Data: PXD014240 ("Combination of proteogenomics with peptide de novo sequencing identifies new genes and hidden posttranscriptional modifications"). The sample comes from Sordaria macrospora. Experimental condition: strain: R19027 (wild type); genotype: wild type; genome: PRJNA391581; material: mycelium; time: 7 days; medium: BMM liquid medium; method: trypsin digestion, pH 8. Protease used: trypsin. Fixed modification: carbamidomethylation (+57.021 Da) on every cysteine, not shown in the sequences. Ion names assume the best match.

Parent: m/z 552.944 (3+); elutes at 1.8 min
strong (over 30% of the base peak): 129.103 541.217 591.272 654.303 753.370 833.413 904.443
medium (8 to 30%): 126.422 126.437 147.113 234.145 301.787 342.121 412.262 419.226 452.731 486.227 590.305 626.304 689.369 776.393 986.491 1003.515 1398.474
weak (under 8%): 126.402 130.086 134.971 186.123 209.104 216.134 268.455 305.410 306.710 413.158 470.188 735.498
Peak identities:
129.103,y1-H2O
130.086,y1-NH3
147.113,y1
186.123,int GK
209.104,int HA
216.134,y2-H2O
234.145,y2
342.121,b3
413.158,b4
419.226,y4
452.731,y10^2
470.188,b5
541.217,b6
590.305,b7-CH4SO
591.272,y6
626.304,a7
654.303,b7
689.369,b8-CH4SO
753.370,b8
776.393,y8
833.413,y9
904.443,y10
986.491,y11-NH3
1003.515,y11
Peptide call: M[Oxidation]GHAGAIVAGGKGDANSK (firm)
Modified residues: oxidation on M1
Molecular formula: C67H113N23O24S
Intensity explained: 86%
Bonds covered: 12 of 17
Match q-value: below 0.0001
Stretches of unproven order: M1-H3, G11-K12, G13-D14, A15-N16